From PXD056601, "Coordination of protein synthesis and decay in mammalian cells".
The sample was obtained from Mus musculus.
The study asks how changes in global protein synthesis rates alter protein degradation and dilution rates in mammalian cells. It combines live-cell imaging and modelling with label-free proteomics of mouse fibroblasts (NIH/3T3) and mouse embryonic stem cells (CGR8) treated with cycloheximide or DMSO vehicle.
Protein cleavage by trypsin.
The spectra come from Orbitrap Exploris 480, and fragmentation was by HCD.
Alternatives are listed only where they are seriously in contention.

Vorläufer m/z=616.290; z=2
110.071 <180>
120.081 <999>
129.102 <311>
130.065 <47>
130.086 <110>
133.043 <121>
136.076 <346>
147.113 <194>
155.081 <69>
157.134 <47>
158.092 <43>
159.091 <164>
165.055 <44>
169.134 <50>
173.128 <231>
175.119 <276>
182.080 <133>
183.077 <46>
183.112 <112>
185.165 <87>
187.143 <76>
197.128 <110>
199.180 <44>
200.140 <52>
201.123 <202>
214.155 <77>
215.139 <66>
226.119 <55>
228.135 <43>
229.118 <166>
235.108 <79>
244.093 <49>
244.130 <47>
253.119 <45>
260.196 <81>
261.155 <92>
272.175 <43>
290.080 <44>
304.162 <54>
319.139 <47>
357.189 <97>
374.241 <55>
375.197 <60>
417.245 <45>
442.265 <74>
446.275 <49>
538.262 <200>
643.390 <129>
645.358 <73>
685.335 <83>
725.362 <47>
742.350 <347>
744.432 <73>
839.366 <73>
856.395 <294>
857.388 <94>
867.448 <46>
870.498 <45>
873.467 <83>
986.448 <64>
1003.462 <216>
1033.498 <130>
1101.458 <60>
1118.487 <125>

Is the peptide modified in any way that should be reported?
Negative.

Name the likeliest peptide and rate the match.
LDFNGFYAER - very strong

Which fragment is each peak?
120.081  immonium F
136.076  immonium Y
158.092  y1-NH3
175.119  y1
201.123  a2
229.118  b2
235.108  internal-YA
304.162  y2
319.139  internal-FNG
357.189  y3-H2O
375.197  y3
538.262  y4
685.335  y5
742.350  y6
839.366  b7-H2O
856.395  y7
857.388  b7
986.448  y8-NH3
1003.462  y8
1101.458  y9-NH3
1118.487  y9

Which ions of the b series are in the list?
b2 and b7.

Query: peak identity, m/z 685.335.
The ion y5 gives the peak at m/z 685.335; it corresponds to the last 5 residues (FYAER), charge 1+.

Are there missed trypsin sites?
No site was missed.

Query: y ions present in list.
y1, y2, y3, y4, y5, y6, y7, y8 and y9.